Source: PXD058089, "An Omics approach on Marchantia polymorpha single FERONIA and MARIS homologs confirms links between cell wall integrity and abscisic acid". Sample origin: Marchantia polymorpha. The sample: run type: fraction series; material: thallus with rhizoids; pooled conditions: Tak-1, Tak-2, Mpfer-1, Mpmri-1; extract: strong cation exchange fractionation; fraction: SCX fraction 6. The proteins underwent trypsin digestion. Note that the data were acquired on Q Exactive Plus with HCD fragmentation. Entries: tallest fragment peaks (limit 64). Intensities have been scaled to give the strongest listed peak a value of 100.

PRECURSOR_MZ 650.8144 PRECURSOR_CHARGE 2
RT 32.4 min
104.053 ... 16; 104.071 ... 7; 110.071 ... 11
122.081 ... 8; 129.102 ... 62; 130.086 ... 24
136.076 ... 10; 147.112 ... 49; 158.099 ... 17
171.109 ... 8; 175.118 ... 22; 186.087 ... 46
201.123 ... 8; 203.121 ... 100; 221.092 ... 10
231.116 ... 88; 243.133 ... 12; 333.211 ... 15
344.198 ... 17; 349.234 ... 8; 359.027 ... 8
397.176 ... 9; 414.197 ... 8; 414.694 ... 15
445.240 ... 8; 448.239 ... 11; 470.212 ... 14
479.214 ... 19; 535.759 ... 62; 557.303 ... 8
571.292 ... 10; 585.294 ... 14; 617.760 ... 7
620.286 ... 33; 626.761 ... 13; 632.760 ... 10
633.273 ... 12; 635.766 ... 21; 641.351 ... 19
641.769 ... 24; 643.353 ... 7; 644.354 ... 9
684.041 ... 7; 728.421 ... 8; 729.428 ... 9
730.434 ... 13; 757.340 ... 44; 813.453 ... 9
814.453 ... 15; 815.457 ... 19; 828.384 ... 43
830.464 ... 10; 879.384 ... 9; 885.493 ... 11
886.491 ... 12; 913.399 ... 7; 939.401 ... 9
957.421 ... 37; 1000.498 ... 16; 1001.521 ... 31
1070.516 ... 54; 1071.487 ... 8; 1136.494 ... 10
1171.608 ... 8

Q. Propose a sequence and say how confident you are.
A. MVIEAHGDDSVK (almost certain)

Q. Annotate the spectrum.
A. {"203.12": "a2", "231.12": "b2", "535.76": "y10(2+)", "129.10": "y1-H2O", "1070.52": "y10", "147.11": "y1", "757.34": "y7", "828.38": "y8", "957.42": "y9", "620.29": "y6", "130.09": "y1-NH3", "479.21": "y9(2+)", "344.20": "b3", "104.05": "M immonium", "333.21": "y3", "414.69": "y8(2+)", "470.21": "y9-H2O(2+)", "585.29": "y11(2+)", "243.13": "int. IE", "448.24": "y4", "110.07": "H immonium", "1136.49": "b11-H2O", "939.40": "y9-H2O"}

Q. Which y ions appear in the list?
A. y1, y3, y4, y6, y7, y8, y9, y10 and y11.

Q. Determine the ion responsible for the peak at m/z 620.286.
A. The peak at m/z 620.286 belongs to y6, i.e. the last 6 residues (GDDSVK), charge 1+.

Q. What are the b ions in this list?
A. b2 and b3.

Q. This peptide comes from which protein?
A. Cysteine proteinase inhibitor (AXG93_1713s1030, A0A176VSA5), residues 302 to 313 (other genes whose proteins hold it: 1).